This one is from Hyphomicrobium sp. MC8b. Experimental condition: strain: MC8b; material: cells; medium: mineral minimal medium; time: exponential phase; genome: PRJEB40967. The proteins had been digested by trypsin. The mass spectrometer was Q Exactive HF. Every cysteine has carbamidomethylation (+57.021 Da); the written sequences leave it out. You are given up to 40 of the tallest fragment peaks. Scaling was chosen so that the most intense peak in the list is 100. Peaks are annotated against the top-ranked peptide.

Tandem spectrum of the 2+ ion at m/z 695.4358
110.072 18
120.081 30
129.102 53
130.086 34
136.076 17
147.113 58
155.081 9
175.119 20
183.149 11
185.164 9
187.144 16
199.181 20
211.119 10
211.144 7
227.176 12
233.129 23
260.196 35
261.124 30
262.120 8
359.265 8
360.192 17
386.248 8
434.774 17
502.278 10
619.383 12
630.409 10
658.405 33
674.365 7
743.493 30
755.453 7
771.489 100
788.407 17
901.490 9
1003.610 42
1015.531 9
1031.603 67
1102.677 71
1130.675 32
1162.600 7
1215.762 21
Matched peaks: {"147.113": "y1 +K", "260.196": "y2 +I", "359.265": "y3 +V", "619.383": "y5 +PY", "658.405": "b6", "771.489": "b7 +L", "386.248": "b7^2", "434.774": "b8^2 +P", "1031.603": "b9 +Y", "1130.675": "b10 +V", "129.102": "y1-H2O", "130.086": "y1-NH3", "211.119": "b2-NH3", "630.409": "a6", "743.493": "a7", "1003.610": "a9", "1102.677": "a10", "183.149": "int(LP-CO)", "199.181": "int(LL-CO)", "211.144": "int(LP)", "227.176": "int(LL)", "233.129": "int(PY-CO)", "261.124": "int(PY)", "360.192": "int(PYV)", "120.081": "imm F", "136.076": "imm Y"}
Call: ARFLGLLPYVIK, near certain
PTMs: none | Molecular formula: C69H112N16O14 | Monoisotopic mass: 1388.8544 Da | Bonds covered: 6 of 11 | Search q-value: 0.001 | Precursor neutral mass: 1388.857 Da